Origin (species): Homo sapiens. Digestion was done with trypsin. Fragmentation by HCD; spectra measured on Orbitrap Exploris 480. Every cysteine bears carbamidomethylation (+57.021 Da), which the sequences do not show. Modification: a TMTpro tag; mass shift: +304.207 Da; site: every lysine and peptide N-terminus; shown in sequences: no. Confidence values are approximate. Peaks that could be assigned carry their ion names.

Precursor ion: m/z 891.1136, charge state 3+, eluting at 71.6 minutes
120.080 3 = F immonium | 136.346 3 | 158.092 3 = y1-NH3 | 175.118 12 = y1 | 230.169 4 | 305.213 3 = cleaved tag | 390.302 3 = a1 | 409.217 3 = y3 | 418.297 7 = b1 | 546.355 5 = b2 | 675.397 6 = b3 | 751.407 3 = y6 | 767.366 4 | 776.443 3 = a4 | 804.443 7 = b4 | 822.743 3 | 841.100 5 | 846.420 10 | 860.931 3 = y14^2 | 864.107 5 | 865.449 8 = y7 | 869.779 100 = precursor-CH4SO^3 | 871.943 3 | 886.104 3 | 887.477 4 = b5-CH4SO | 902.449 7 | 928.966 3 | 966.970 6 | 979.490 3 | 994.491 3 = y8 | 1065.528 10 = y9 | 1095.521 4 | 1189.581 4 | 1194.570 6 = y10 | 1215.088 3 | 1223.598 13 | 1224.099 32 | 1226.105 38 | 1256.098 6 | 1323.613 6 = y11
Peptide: LQEEM(ox)LQREEAENTLQSFR
Certainty: 99%
Modifications: oxidation on M5
Elemental formula: C106[13C]7H184N30[15N]2O40S
Calculated mass: 2670.3244 Da
Share of listed intensity explained: 55%
Backbone bonds with an ion: 13 of 18
Protein's organism: Homo sapiens
Residues whose order the peaks leave open: L6-R8, T14-Q16, S17-F18